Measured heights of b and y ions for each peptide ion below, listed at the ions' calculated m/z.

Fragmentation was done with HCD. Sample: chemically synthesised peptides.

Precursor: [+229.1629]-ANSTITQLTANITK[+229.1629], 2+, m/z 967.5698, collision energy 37
301.2073;460 b1
376.2757;789 y1
415.2502;440 b2
477.3234;929 y2
502.2823;420 b3
590.4075;320 y3
603.3300;999 b4
704.4504;450 y4
716.4140;789 b5
760.4483;10 y12^2
775.4875;420 y5
817.4617;470 b6
876.5352;579 y6
945.5203;789 b7
989.6193;340 y7
1058.6044;400 b8
1117.6779;190 y8
1159.6520;240 b9
1218.7255;390 y9
1230.6891;120 b10
1331.8096;110 y10
1344.7321;220 b11
1432.8573;60 y11
1457.8162;100 b12
1519.8893;50 y12
1558.8638;40 b13
1633.9323;50 y13

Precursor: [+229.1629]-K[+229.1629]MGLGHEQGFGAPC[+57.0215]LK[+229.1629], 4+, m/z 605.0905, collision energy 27
325.1989;20 y3^2
373.7253;999 y4^2
376.2757;130 y1
404.5706;10 b7^3
409.2438;40 y5^2
447.2567;90 b8^3
466.2639;160 b9^3
489.3598;120 y2
515.2867;100 b10^3
534.2938;679 b11^3
541.8309;60 b6^2
557.9729;470 b12^3
590.3238;10 b13^3
606.3522;80 b7^2
643.6674;20 b14^3
649.3904;80 y3
670.3815;30 b8^2
698.8922;40 b9^2
746.4432;330 y4
772.4264;40 b10^2
800.9371;110 b11^2
817.4803;10 y5
836.4557;280 b12^2
874.5018;30 y6

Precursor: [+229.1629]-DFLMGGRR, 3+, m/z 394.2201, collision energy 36
175.1190;539 y1
194.6244;20 y3^2
223.1351;60 y4^2
288.6554;100 y5^2
331.2201;10 y2
345.1971;979 b1
388.2415;20 y3
418.7316;300 y7^2
445.2630;190 y4
492.2656;999 b2
503.7707;30 b7^2
576.3035;150 y5
605.3496;310 b3
689.3875;30 y6
736.3901;20 b4
793.4116;10 b5
850.4330;10 b6

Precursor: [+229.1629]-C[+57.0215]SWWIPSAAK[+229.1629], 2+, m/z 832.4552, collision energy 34
376.2757;140 y1
390.2009;130 b1
447.3128;90 y2
477.2329;130 b2
518.3500;50 y3
605.3820;40 y4
663.3122;260 b3
702.4348;999 y5
815.5188;160 y6
849.3915;410 b4
962.4756;300 b5
1001.5981;70 y7
1187.6775;20 y8
1274.7095;20 y9

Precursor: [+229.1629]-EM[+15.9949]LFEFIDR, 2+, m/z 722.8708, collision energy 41
175.1190;999 y1
290.1459;70 y2
359.2128;310 b1
403.2299;40 y3
506.2482;60 b2
550.2984;240 y4
619.3323;80 b3
679.3409;40 y5
766.4007;40 b4
826.4094;80 y6
895.4433;80 b5
939.4935;90 y7
1042.5117;10 b6

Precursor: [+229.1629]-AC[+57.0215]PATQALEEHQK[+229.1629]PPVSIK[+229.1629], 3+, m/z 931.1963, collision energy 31
301.2073;54 b1
376.2757;109 y1
435.2865;36 y6^2
461.2380;127 b2
576.3918;91 y3
613.9155;73 y7^2
677.9448;145 y8^2
719.3533;36 b11^2
730.3755;36 b5
746.4742;164 y9^2
772.5130;73 y5
783.3826;127 b12^2
810.9955;54 y10^2
858.4341;54 b6
869.5658;854 y6
929.4712;54 b7
962.0115;999 b13^2
967.5774;73 y13^2
1010.5380;73 b14^2
1042.5553;36 b8
1108.5985;54 b16^2
1166.1754;218 y17^2
1171.5979;73 b9
1208.6566;36 b18^2
1226.8236;109 y7
1246.1908;91 y18^2
1300.6405;164 b10
1437.6993;54 b11
1565.7579;54 b12

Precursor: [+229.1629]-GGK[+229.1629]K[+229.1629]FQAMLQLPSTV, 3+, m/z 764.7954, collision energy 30
118.0863;10 y1
219.1339;150 y2
306.1660;30 y3
403.2187;450 y4
516.3028;70 y5
603.4023;10 b5^2
667.4316;40 b6^2
702.9501;50 b7^2
768.4704;160 b8^2
825.0125;220 b9^2
889.0417;999 b10^2
945.5837;829 b11^2
1037.6261;60 b13^2

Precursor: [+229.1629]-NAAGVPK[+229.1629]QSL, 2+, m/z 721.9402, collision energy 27
344.2131;200 b1
415.2502;280 b2
486.2874;280 b3
543.3088;90 b4
548.8476;180 b7^2
612.8769;260 b8^2
642.3773;779 b5
656.3929;200 b9^2
801.5032;999 y5
957.5930;180 y7
1028.6301;200 y8
1099.6672;170 y9

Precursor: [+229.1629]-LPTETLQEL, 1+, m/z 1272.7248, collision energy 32
343.2543;999 b1
440.3070;60 b2
541.3547;120 b3
670.3973;380 b4
771.4450;500 b5
884.5291;340 b6
930.4778;240 y8
1012.5876;350 b7
1141.6302;280 b8

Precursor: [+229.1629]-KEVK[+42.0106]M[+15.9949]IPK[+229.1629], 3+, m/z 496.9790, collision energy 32
237.1679;110 y2^2
376.2757;220 y1
378.7445;140 b4^2
452.2622;130 b5^2
473.3285;999 y2
487.3078;100 b2
508.8042;30 b6^2
557.3306;10 b7^2
586.3762;100 b3
733.4479;50 y4
756.4817;70 b4
903.5171;40 b5